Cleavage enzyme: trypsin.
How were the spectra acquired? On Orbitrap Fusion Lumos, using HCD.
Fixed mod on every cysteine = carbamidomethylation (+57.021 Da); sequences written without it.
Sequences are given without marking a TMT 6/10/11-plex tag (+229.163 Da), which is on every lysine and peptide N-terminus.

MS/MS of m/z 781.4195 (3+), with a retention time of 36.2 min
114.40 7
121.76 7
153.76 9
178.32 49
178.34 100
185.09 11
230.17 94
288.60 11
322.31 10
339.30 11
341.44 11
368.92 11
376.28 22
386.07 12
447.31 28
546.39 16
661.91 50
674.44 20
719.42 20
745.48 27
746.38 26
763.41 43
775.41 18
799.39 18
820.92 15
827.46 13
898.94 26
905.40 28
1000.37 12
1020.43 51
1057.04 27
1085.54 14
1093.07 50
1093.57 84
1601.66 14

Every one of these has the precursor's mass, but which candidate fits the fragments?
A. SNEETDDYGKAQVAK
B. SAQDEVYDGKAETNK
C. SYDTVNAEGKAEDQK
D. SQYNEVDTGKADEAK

Option A, SNEETDDYGKAQVAK.

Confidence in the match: 99%
Marked peaks:
230.17 → tag ion
1020.43 → b7
661.91 → y8(2+)
447.31 → y2
905.40 → b6
745.48 → y5
898.94 → b12(2+)
376.28 → y1
719.42 → y9(2+)
674.44 → y4
799.39 → b10(2+)
775.41 → parent-18(3+)
546.39 → y3
827.46 → y11(2+)